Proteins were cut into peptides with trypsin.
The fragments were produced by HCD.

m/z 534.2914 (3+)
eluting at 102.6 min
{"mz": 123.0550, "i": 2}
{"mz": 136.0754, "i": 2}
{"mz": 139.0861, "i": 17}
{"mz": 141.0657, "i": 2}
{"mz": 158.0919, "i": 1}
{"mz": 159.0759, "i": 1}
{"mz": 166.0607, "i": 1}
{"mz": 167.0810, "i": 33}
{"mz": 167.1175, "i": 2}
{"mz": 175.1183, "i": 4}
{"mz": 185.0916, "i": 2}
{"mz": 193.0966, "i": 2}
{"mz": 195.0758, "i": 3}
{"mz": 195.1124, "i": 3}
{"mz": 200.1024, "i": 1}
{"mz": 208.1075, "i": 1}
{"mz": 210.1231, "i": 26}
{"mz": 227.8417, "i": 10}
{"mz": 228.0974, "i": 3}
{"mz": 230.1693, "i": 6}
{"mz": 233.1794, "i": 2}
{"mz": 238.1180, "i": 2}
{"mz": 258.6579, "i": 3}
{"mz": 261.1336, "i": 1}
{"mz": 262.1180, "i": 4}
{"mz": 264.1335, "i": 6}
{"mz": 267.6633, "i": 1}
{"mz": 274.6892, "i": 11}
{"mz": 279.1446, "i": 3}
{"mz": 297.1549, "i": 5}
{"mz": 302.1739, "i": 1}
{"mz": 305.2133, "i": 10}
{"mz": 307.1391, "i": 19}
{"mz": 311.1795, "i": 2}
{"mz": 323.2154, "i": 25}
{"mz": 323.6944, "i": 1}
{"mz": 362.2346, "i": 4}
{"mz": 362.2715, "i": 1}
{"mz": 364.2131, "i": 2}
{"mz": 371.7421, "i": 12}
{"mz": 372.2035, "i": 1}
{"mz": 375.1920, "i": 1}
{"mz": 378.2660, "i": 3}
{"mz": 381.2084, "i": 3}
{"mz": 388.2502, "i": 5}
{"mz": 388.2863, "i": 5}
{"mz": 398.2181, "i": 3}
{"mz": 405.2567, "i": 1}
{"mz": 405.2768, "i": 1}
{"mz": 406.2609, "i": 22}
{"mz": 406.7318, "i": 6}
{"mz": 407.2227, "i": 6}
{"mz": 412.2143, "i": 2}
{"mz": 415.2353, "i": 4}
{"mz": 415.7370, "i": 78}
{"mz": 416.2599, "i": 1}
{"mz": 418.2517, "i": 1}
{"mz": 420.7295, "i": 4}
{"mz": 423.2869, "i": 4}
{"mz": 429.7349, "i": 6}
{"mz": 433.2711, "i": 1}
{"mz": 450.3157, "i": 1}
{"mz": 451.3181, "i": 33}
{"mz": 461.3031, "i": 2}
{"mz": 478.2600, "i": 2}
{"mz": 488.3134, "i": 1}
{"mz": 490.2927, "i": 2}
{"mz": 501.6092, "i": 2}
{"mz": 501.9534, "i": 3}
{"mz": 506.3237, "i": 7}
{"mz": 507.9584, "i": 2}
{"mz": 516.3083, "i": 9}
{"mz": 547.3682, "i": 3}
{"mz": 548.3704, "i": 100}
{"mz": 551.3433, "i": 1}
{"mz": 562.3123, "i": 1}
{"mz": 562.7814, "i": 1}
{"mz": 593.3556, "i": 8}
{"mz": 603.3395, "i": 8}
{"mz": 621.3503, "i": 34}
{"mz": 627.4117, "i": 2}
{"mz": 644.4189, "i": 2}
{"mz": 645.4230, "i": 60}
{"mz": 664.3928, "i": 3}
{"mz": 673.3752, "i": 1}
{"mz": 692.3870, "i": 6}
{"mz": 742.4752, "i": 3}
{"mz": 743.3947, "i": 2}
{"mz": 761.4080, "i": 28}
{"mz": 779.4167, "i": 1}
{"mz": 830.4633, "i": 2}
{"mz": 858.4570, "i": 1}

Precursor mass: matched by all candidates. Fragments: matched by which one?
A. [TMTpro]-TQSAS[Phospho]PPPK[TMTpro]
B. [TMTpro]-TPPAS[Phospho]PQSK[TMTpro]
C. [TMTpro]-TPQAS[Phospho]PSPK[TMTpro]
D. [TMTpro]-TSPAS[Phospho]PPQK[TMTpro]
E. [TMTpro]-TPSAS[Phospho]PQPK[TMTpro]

Candidate A. How many b and y ions does each candidate match? 10 for A, 2 for B, 4 for C, 2 for D and 4 for E.

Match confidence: confident
Marked peaks:
141.07,int. SA-H2O
159.08,int. SA
167.12,int. PP-CO
195.11,int. PP
274.69,y2²⁺
305.21,tag ion
323.22,y3²⁺
371.74,y4²⁺
378.27,a1
406.26,b1
451.32,y1
506.32,a2
516.31,b2-H2O
548.37,y2
593.36,a3
603.34,b3-H2O
621.35,b3
627.41,y3-H2O
645.42,y3
664.39,a4
692.39,b4
742.48,y4
761.41,b5-H3PO4
858.46,b6-H3PO4